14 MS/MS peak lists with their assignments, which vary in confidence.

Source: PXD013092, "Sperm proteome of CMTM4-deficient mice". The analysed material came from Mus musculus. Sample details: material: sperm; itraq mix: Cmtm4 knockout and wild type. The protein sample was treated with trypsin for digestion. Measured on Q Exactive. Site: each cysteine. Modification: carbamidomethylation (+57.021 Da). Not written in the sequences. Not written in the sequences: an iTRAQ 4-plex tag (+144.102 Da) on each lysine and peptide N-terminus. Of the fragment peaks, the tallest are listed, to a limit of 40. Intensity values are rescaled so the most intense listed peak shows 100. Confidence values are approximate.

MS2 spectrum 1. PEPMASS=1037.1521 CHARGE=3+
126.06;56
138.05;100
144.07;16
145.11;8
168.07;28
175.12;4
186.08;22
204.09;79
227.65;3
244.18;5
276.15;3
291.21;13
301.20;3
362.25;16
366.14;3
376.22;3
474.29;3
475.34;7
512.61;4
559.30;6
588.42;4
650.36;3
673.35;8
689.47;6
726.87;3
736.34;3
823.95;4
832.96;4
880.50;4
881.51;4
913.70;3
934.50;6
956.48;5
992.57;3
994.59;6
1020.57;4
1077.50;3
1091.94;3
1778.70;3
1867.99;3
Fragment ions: y_1 +K = 291.21 | y_2 +A = 362.25 | y_3 +I = 475.34 | y_4 +L = 588.42 | y_5 +T = 689.47 | y_8 +SSE = 992.57 | b_1 +V = 244.18 | b_3 +WE = 559.30 | b_4 +N = 673.35 | b_8 = 1077.50 | oxonium HexNAc fragment = 138.05 | oxonium HexNAc fragment = 144.07 | oxonium HexNAc-2H2O = 168.07 | oxonium HexNAc-H2O = 186.08 | oxonium HexNAc = 204.09 | oxonium HexHexNAc = 366.14 | Y0 2+ = 832.96 | Y1 2+ = 934.50 | Y1 = 1867.99 | whole tag = 145.11
Likeliest peptide: VWENSSETLIAK with an N-glycan of about 1445 Da, composition not settled 0.90

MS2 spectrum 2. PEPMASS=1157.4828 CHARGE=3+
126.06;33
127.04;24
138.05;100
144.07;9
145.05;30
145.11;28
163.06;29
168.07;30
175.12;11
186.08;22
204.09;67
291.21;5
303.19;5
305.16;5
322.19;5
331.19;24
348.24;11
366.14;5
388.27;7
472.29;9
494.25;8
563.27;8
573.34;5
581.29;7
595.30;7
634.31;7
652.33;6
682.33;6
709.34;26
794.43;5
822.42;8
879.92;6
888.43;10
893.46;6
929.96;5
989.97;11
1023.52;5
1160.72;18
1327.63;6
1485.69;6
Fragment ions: y_1 +R = 175.12 | y_2 +F = 322.19 | y_4 +SW = 595.30 | y_5 +S = 682.33 | b_1 +W = 331.19 | b_2 +Y = 494.25 | b_3 +S = 581.29 | b_4 +A = 652.33 | b_5 +G = 709.34 | b_6 +L = 822.42 | b_7 +A = 893.46 | y_2-NH3 = 305.16 | b_3-H2O = 563.27 | b_4-H2O = 634.31 | a_1 = 303.19 | a_6 = 794.43 | oxonium HexNAc fragment = 138.05 | oxonium HexNAc fragment = 144.07 | oxonium HexNAc-2H2O = 168.07 | oxonium HexNAc-H2O = 186.08 | oxonium HexNAc = 204.09 | oxonium HexHexNAc = 366.14 | Y0 2+ = 888.43 | Y1 2+ = 989.97 | whole tag = 145.11
Likeliest peptide: WYSAGLASNSSWFR carrying about 1695 Da of N-glycan of unsettled composition 0.90

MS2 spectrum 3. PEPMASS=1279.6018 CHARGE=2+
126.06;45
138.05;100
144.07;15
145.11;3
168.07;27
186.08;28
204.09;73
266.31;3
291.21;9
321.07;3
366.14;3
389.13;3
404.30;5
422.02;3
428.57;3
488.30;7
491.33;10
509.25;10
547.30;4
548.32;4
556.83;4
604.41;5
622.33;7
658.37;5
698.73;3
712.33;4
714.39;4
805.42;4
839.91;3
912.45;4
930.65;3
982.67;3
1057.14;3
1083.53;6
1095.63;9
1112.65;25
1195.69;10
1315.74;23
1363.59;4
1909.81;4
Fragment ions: y_1 +K = 291.21 | y_2 +L = 404.30 | y_3 +S = 491.33 | y_4 +L = 604.41 | b_3 +YSN = 509.25 | b_4 +L = 622.33 | b_6-NH3 = 805.42 | oxonium HexNAc fragment = 138.05 | oxonium HexNAc fragment = 144.07 | oxonium HexNAc-2H2O = 168.07 | oxonium HexNAc-H2O = 186.08 | oxonium HexNAc = 204.09 | oxonium HexHexNAc = 366.14 | Y0 2+ = 556.83 | Y1 2+ = 658.37 | Y0 = 1112.65 | Y1 = 1315.74 | whole tag = 145.11
Likeliest peptide: YSNLSLK plus an N-glycan near 1445 Da; its composition is open, taking the precursor as the M+1 isotope peak 0.90

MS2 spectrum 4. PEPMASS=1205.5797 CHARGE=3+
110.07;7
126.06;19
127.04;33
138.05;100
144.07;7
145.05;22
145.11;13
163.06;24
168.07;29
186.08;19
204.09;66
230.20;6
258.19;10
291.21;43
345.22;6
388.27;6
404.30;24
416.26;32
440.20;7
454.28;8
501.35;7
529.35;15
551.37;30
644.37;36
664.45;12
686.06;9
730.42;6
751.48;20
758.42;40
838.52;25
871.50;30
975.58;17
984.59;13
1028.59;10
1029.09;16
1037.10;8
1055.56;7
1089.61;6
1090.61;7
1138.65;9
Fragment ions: y_1 +K = 291.21 | y_2 +L = 404.30 | y_3 +F = 551.37 | y_4 +I = 664.45 | y_5 +S = 751.48 | y_6 +S = 838.52 | y_7 +H = 975.58 | y_8 +N = 1089.61 | b_1 +L = 258.19 | b_2 +S = 345.22 | b_3 +A = 416.26 | b_4 +L = 529.35 | b_5 +D = 644.37 | b_6 +N = 758.42 | b_7 +L = 871.50 | b_8 +L = 984.59 | a_1 = 230.20 | a_3 = 388.27 | a_4 = 501.35 | a_6 = 730.42 | oxonium HexNAc fragment = 138.05 | oxonium HexNAc fragment = 144.07 | oxonium HexNAc-2H2O = 168.07 | oxonium HexNAc-H2O = 186.08 | oxonium HexNAc = 204.09 | Y0 2+ = 1037.10 | Y1 2+ = 1138.65 | immonium H = 110.07 | whole tag = 145.11
Likeliest peptide: LSALDNLLN(HexNAc2Hex7)HSSIFLK with an M+1 precursor 0.90
PTMs: an N-glycan of composition HexNAc2Hex7 on N9; Formula: C147[13C]6H253N25[15N]2O71; Intensity explained: 80%

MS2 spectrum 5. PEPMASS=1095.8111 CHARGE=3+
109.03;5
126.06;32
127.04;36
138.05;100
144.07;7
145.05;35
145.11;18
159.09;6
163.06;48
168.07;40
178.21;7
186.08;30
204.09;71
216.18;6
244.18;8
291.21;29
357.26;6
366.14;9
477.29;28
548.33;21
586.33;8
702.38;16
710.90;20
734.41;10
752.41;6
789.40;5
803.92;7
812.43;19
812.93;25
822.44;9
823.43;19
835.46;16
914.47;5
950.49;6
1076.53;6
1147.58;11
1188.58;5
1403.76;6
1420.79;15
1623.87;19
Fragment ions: y_1 +K = 291.21 | y_2 +W = 477.29 | y_3 +A = 548.33 | y_4 +W = 734.41 | y_5 +T = 835.46 | y_6 +D = 950.49 | b_1 +V = 244.18 | b_2 +I = 357.26 | b_4 +ND = 586.33 | a_1 = 216.18 | oxonium HexNAc fragment = 138.05 | oxonium HexNAc fragment = 144.07 | oxonium HexNAc-2H2O = 168.07 | oxonium HexNAc-H2O = 186.08 | oxonium HexNAc = 204.09 | oxonium HexHexNAc = 366.14 | Y0 2+ = 710.90 | Y1 2+ = 812.43 | Y0 = 1420.79 | Y1 = 1623.87 | immonium W = 159.09 | whole tag = 145.11 | Y1 2+ isotope = 812.93
Likeliest peptide: VIN(HexNAc2Hex9)DTWAWK 0.90
PTMs: an N-glycan of composition HexNAc2Hex9 on N3; Formula: C132[13C]6H217N17[15N]2O71; Intensity explained: 66%

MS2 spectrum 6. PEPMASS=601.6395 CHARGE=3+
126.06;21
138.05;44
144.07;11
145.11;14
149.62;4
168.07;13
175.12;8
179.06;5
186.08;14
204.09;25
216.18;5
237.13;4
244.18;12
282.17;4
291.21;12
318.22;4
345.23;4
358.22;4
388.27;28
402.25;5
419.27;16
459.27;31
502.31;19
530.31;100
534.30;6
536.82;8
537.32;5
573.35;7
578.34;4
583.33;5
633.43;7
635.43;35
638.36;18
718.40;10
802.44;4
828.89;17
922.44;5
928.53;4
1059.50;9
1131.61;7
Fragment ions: y_1 +K = 291.21 | b_1 +H = 282.17 | oxonium HexNAc fragment = 138.05 | oxonium HexNAc fragment = 144.07 | oxonium HexNAc-2H2O = 168.07 | oxonium HexNAc-H2O = 186.08 | oxonium HexNAc = 204.09 | Y0 3+ = 358.22 | Y0 2+ = 536.82 | Y1 2+ = 638.36 | whole tag = 145.11
Likeliest peptide: HVN(HexNAc2Hex2)SSLK 0.90
PTMs: an N-glycan of composition HexNAc2Hex2 on N3; Formula: C69[13C]6H127N15[15N]2O33; Intensity explained: 30%

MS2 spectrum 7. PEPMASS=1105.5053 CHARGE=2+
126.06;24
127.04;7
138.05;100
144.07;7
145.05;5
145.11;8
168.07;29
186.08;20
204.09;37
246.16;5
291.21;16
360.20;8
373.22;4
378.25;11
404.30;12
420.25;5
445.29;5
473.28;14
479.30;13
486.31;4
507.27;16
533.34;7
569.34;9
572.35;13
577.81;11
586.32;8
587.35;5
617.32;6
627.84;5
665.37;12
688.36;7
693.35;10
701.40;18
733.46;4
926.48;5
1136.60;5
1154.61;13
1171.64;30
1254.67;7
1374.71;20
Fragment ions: y_1 +K = 291.21 | y_2 +S = 378.25 | y_3 +T = 479.30 | y_4 +W = 665.37 | y_6 +FN = 926.48 | b_1 +T = 246.16 | b_3 +FN = 507.27 | b_4 +W = 693.35 | oxonium HexNAc fragment = 138.05 | oxonium HexNAc fragment = 144.07 | oxonium HexNAc-2H2O = 168.07 | oxonium HexNAc-H2O = 186.08 | oxonium HexNAc = 204.09 | Y0 2+ = 586.32 | Y0 = 1171.64 | Y1 = 1374.71 | whole tag = 145.11
Likeliest peptide: TFNWTSK carrying about 1038 Da of N-glycan of unsettled composition 0.90

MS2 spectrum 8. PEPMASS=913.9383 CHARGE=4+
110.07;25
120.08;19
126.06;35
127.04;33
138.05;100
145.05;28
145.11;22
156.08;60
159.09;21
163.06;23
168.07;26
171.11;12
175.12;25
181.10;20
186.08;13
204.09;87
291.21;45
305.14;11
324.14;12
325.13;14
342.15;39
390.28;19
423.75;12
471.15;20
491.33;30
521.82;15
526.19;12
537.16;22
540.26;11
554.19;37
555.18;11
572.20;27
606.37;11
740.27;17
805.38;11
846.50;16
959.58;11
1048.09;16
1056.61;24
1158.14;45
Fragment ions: y_1 +K = 291.21 | y_2 +V = 390.28 | y_3 +T = 491.33 | b_6 = 846.50 | b_6 2+ = 423.75 | b_7 +L = 959.58 | b_8-H2O 2+ = 521.82 | oxonium HexNAc fragment = 138.05 | oxonium HexNAc-2H2O = 168.07 | oxonium HexNAc-H2O = 186.08 | oxonium HexNAc = 204.09 | Y0 2+ = 1056.61 | Y1 2+ = 1158.14 | internal GL = 171.11 | immonium F = 120.08 | whole tag = 145.11
Likeliest peptide: RVEGLFLTFSGGN(HexNAc2Hex7)VTVK 0.90
PTMs: an N-glycan of composition HexNAc2Hex7 on N13; Formula: C149[13C]6H254N26[15N]2O71; Intensity explained: 48%

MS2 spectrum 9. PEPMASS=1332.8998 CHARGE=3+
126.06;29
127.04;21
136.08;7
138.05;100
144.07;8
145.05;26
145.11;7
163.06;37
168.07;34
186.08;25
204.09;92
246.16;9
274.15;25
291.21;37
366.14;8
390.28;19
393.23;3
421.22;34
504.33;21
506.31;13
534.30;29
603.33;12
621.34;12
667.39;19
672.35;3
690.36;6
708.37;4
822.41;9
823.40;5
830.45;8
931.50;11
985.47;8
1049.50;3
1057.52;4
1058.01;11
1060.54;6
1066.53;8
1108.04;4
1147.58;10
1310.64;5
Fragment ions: none made
Likeliest peptide: no reliable match

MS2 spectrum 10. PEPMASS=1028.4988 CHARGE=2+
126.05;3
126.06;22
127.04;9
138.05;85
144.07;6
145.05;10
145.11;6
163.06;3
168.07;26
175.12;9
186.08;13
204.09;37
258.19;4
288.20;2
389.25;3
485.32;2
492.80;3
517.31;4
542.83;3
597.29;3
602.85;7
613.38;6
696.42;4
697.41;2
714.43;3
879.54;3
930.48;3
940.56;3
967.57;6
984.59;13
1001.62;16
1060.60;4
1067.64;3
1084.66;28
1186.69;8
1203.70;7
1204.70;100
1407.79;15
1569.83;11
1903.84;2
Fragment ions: y_1 +R = 175.12 | y_2 +L = 288.20 | y_3 +T = 389.25 | y_4 +Q = 517.31 | b_1 +L = 258.19 | b_3 +LN = 485.32 | b_4 +Q = 613.38 | b_5 +T = 714.43 | b_5-H2O = 696.42 | b_5-NH3 = 697.41 | oxonium HexNAc fragment = 138.05 | oxonium HexNAc fragment = 144.07 | oxonium HexNAc-2H2O = 168.07 | oxonium HexNAc-H2O = 186.08 | oxonium HexNAc = 204.09 | Y1 2+ = 602.85 | Y0 = 1001.62 | Y1 = 1204.70 | Y2 = 1407.79 | Y3 = 1569.83 | whole tag = 145.11
Likeliest peptide: LLN(HexNAc2Hex4)QTLR 0.90
PTMs: an N-glycan of composition HexNAc2Hex4 on N3; Formula: C81[13C]3H146N15[15N]O42; Intensity explained: 73%

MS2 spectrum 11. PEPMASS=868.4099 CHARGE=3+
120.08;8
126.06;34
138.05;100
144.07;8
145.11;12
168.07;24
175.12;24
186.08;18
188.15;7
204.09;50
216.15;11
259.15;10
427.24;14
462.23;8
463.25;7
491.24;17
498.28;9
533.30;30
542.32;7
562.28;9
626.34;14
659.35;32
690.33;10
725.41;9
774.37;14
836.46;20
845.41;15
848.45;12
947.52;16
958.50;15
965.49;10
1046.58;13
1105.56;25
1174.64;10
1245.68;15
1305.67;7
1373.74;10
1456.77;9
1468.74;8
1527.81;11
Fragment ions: none made
Likeliest peptide: unassigned

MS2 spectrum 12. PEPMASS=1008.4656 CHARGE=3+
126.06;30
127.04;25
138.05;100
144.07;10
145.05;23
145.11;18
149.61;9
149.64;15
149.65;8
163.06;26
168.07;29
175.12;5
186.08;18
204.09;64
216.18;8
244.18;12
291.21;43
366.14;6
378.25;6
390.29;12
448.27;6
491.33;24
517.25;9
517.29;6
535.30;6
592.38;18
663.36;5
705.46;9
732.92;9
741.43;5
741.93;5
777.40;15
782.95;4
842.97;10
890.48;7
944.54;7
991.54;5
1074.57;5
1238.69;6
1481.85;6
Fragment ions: y_1 +K = 291.21 | y_2 +V = 390.29 | y_3 +T = 491.33 | y_4 +T = 592.38 | y_5 +L = 705.46 | y_10 = 1238.69 | b_1 +V = 244.18 | b_3 +FG = 448.27 | b_4 +S = 535.30 | b_5 +Q = 663.36 | b_6 +N = 777.40 | b_7 +L = 890.48 | b_8 +T = 991.54 | b_4-H2O = 517.29 | b_9-H2O = 1074.57 | a_1 = 216.18 | oxonium HexNAc fragment = 138.05 | oxonium HexNAc fragment = 144.07 | oxonium HexNAc-2H2O = 168.07 | oxonium HexNAc-H2O = 186.08 | oxonium HexNAc = 204.09 | oxonium HexHexNAc = 366.14 | Y0 2+ = 741.43 | Y1 2+ = 842.97 | Y0 = 1481.85 | whole tag = 145.11 | Y0 2+ isotope = 741.93
Likeliest peptide: VFGSQN(HexNAc2Hex7)LTTVK with an M+1 precursor 0.90
PTMs: an N-glycan of composition HexNAc2Hex7 on N6; Formula: C119[13C]6H208N18[15N]2O64; Intensity explained: 72%

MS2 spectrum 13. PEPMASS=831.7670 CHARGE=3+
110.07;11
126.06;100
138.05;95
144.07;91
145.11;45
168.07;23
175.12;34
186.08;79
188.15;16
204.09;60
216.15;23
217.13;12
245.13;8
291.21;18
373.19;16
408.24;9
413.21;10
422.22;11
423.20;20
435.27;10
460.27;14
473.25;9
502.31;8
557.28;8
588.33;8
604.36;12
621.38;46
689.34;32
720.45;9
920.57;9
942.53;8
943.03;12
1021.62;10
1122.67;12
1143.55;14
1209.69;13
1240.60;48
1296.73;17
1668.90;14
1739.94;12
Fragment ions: y_1 +R = 175.12 | y_5 = 621.38 | y_6 +V = 720.45 | y_8 +SL = 920.57 | y_9 +T = 1021.62 | y_10 +T = 1122.67 | y_11 +S = 1209.69 | y_12 +S = 1296.73 | y_15 +PFQ = 1668.90 | b_1 +A = 216.15 | b_3 +PF = 460.27 | b_4 +Q = 588.33 | y_3-NH3 = 408.24 | y_5-NH3 = 604.36 | a_1 = 188.15 | oxonium HexNAc fragment = 138.05 | oxonium HexNAc fragment = 144.07 | oxonium HexNAc-2H2O = 168.07 | oxonium HexNAc-H2O = 186.08 | oxonium HexNAc = 204.09 | Y0 2+ = 942.53 | internal PF-CO = 217.13 | internal PF = 245.13 | internal PFQ = 373.19 | immonium H = 110.07 | whole tag = 145.11 | Y0 2+ isotope = 943.03
Likeliest peptide: APFQSSTTSLVPVHLR + O-linked sugar of composition HexNAc3 (+609.238 Da) (site open) 0.90

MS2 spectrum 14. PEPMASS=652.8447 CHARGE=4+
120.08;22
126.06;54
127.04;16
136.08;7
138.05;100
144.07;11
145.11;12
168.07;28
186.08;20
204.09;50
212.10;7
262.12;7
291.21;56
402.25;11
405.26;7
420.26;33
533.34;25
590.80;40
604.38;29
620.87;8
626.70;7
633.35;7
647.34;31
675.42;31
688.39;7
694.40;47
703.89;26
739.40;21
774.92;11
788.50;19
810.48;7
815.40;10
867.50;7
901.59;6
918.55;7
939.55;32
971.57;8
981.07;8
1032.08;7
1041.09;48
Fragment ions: y_1 +K = 291.21 | y_2 +E = 420.26 | y_3 +L = 533.34 | y_4 +A = 604.38 | y_5 +A = 675.42 | y_6 +L = 788.50 | y_7 +I = 901.59 | y_12 2+ = 810.48 | y_2-H2O = 402.25 | oxonium HexNAc fragment = 138.05 | oxonium HexNAc fragment = 144.07 | oxonium HexNAc-2H2O = 168.07 | oxonium HexNAc-H2O = 186.08 | oxonium HexNAc = 204.09 | Y0 3+ = 626.70 | Y1 3+ = 694.40 | Y0 2+ = 939.55 | Y1 2+ = 1041.09 | whole tag = 145.11
Likeliest peptide: N(HexNAc2Hex2)STKEEILAALEK 0.90
PTMs: an N-glycan of composition HexNAc2Hex2 on N1; Formula: C102[13C]9H190N21[15N]3O46; Intensity explained: 64%